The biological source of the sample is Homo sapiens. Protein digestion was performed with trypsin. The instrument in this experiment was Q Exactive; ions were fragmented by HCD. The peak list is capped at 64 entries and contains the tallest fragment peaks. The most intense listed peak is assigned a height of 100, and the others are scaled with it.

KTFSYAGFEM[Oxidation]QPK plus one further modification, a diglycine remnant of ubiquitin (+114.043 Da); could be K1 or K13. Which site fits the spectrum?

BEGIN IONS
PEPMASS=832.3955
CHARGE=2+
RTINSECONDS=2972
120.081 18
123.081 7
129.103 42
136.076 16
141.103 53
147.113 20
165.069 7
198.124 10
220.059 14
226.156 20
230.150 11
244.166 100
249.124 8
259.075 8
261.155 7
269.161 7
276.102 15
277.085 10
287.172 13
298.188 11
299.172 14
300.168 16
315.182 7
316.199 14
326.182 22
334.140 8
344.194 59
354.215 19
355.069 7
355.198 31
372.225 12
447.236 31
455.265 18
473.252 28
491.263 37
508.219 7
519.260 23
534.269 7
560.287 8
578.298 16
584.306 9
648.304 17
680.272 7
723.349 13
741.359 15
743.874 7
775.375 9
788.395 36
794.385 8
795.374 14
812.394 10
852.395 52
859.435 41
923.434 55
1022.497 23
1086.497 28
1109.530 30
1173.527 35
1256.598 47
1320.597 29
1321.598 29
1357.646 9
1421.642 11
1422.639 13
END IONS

The fragment evidence, y2 at 244.166, b2 at 344.194 and y8 at 923.434, agrees with K1 but not with K13. With the modification at K1, the peptide reads K[GG]TFSYAGFEM[Oxidation]QPK.

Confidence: 99%
Matched peaks: [(120.08, "imm F"), (129.10, "y1-H2O"), (136.08, "imm Y"), (147.11, "y1"), (226.16, "y2-H2O"), (244.17, "y2"), (249.12, "int(TF)"), (259.08, "int(EM[Oxidation]-H2O)"), (276.10, "int(M[Oxidation]Q)"), (277.09, "int(EM[Oxidation])"), (316.20, "a2"), (326.18, "b2-H2O"), (334.14, "int(GFE)"), (344.19, "b2"), (354.22, "y3-H2O"), (355.20, "y3-NH3"), (372.23, "y3"), (455.27, "y4-CH4SO"), (473.25, "b3-H2O"), (491.26, "b3"), (519.26, "y4"), (560.29, "b4-H2O"), (578.30, "b4"), (584.31, "y5-CH4SO"), (648.30, "y5"), (723.35, "b5-H2O"), (741.36, "b5"), (788.40, "y7-CH4SO"), (794.39, "b6-H2O"), (795.37, "y6"), (812.39, "b6"), (852.40, "y7"), (859.44, "y8-CH4SO"), (923.43, "y8"), (1022.50, "y9-CH4SO"), (1086.50, "y9"), (1109.53, "y10-CH4SO"), (1173.53, "y10"), (1256.60, "y11-CH4SO"), (1320.60, "y11"), (1321.60, "y11 isotope"), (1357.65, "y12-CH4SO"), (1421.64, "y12"), (1422.64, "y12 isotope")]